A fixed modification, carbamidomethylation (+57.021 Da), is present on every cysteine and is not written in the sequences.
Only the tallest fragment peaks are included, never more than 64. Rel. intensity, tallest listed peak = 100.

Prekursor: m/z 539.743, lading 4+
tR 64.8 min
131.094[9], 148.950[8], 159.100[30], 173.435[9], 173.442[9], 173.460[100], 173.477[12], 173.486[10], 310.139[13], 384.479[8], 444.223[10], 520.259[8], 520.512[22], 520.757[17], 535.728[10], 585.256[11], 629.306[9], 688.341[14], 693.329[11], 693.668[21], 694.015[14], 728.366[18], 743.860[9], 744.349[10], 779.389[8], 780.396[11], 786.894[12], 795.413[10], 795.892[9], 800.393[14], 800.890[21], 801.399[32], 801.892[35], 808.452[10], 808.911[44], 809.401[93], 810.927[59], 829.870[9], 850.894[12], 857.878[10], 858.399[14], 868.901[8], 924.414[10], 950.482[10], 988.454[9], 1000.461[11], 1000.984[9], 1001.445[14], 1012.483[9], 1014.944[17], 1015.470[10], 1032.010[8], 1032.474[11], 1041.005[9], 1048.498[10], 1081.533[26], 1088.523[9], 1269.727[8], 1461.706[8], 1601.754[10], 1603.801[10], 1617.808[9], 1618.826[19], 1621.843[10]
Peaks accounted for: 131.094 = z1, 444.223 = z4, 535.728 = z9++, 585.256 = z10++, 924.414 = z15++, 310.139 = c2, 629.306 = c4, 728.366 = c5, 988.454 = c7
Best match: YEYRVEMVHQSCNDPTK (0.90)
Elemental formula: C91H138N26O31S2; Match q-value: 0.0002; From protein: E3 ubiquitin-protein ligase TRIM37 (Trim37, Q6PCX9); Species: Mus musculus; Observed mass: 2154.943 Da; Order taken from the database: Y1-E2, Y3-R4, E6-M7, H9-N13, D14-T16

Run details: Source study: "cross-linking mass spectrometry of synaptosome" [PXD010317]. Species: Mus musculus. The sample: run type: fraction series; strain: C57BL/6; material: hippocampus; extract: synaptosome fraction; treatment: DSSO cross-linking; fraction: SCX fraction 19. Digestion enzyme: trypsin. MS instrument: LTQ Orbitrap Elite | fragmentation: ETD.